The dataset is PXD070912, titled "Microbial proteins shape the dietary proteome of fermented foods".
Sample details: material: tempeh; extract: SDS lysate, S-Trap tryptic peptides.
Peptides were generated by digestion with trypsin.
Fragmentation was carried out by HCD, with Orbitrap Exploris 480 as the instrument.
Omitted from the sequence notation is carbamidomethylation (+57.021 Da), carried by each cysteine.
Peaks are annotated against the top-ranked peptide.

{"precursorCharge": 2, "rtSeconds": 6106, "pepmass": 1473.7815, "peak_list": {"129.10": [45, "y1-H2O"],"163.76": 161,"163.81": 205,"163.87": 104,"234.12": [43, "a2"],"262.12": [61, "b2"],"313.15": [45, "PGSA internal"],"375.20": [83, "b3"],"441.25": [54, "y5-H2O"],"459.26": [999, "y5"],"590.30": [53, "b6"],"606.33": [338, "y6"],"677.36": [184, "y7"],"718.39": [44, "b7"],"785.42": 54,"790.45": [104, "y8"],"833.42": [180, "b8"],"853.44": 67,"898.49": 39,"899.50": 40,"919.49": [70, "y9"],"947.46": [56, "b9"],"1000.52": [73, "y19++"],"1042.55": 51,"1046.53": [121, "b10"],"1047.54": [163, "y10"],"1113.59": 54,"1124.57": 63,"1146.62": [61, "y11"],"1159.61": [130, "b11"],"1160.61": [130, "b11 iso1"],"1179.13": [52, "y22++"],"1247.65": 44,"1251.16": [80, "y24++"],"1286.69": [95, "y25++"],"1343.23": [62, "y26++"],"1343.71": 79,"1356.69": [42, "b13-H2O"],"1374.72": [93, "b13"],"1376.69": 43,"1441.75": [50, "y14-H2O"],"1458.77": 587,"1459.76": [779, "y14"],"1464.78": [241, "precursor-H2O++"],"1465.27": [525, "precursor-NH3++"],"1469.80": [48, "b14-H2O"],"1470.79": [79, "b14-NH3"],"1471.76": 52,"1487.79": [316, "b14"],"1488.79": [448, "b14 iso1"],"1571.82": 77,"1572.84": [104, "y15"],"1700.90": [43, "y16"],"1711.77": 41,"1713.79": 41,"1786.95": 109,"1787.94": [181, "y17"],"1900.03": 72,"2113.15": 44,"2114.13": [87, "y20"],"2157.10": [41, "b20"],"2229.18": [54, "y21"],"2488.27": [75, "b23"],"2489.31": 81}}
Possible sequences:
  NFLAGSKDNVISQIPSQ[+0.9840]VQELAFPGSAK - favoured
Neutral mass: 2945.548 Da